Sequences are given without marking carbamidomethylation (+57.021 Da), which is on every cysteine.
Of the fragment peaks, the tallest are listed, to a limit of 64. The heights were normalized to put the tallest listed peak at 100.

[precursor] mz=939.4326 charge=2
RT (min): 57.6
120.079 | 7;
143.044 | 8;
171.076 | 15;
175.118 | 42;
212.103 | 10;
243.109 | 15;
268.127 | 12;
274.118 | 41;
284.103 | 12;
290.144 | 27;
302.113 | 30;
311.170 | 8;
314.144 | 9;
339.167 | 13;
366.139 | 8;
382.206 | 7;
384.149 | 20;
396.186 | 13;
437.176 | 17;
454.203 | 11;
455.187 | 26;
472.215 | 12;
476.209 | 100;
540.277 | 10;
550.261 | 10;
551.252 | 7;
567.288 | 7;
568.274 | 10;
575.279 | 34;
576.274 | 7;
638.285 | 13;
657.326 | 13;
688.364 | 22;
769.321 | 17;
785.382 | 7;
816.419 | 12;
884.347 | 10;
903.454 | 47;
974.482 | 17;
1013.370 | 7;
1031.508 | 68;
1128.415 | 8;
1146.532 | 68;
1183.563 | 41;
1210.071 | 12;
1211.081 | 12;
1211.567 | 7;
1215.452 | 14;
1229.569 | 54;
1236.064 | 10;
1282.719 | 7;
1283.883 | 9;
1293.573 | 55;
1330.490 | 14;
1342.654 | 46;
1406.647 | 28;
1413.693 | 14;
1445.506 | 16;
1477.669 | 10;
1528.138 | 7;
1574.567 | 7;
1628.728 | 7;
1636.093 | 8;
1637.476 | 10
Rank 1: GTAGNALM(ox)DGASQLVGEN(deam)R (99%)
Mods: oxidation on M8 and deamidation on N18; Precursor neutral mass: 1876.851 Da; Order taken from the database: G1-N5, G16-E17
Ion assignments: 175.118 = y1, 212.103 = b3-H2O, 243.109 = internal-AGN, 290.144 = y2, 314.144 = internal-AGNA, 384.149 = b5-NH3, 454.203 = b6-H2O, 455.187 = b6-NH3, 472.215 = b6, 476.209 = y4, 567.288 = b7-H2O, 568.274 = b7-NH3, 575.279 = y5, 638.285 = y12-H2O^2, 688.364 = y6, 816.419 = y7, 903.454 = y8, 974.482 = y9, 1031.508 = y10, 1146.532 = y11, 1229.569 = y12-CH4SO, 1293.573 = y12, 1342.654 = y13-CH4SO, 1406.647 = y13, 1413.693 = y14-CH4SO, 1477.669 = y14

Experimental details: Protease: trypsin. Recorded on LTQ Orbitrap Velos.